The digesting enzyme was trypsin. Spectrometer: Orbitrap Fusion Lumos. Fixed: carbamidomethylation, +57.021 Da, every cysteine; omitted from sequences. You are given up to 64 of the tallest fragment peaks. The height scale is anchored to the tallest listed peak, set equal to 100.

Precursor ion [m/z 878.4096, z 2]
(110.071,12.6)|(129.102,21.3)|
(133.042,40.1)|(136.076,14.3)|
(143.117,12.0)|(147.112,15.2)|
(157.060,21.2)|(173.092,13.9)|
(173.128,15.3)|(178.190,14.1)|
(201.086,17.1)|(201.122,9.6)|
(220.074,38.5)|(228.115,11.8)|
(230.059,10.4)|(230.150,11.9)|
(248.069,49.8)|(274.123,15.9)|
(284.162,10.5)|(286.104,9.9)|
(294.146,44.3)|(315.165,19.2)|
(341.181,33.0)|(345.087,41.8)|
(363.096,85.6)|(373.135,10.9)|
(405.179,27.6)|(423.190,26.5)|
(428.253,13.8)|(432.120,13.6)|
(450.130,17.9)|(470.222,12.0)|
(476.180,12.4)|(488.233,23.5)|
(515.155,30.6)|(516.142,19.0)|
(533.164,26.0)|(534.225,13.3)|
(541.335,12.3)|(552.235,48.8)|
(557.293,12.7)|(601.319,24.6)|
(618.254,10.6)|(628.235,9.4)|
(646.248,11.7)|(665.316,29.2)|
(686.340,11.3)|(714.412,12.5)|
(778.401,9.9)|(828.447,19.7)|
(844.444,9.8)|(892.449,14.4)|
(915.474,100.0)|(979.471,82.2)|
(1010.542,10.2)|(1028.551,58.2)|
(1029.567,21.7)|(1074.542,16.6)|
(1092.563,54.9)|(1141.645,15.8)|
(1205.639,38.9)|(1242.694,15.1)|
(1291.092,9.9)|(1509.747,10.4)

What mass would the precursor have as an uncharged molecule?
(m/z − 1.00728) × 2 = 1754.805 Da.

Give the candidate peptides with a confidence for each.
CSDSTLLSNLLEEM[+15.9949]K
ID confidence: 0.99

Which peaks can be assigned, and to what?
915.474 = y8-CH4SO, 363.096 = b3, 979.471 = y8, 1092.563 = y9, 248.069 = b2, 552.235 = y4, 294.146 = y2, 345.087 = b3-H2O, 133.042 = a1, 1205.639 = y10, 220.074 = a2, 665.316 = y5, 405.179 = y3-H2O, 423.190 = y3, 533.164 = b5-H2O, 601.319 = y5-CH4SO, 488.233 = y4-CH4SO, 129.102 = y1-H2O, 828.447 = y7-CH4SO, 315.165 = internal LSN, 450.130 = b4, 1074.542 = y9-H2O, 1141.645 = y10-CH4SO, 173.128 = internal LS-CO, 147.112 = y1, 1242.694 = y11-CH4SO, 892.449 = y7, 432.120 = b4-H2O, 534.225 = y4-H2O, 230.150 = y2-CH4SO, 646.248 = b6-H2O, 230.059 = b2-H2O, 778.401 = y6, 201.122 = internal LS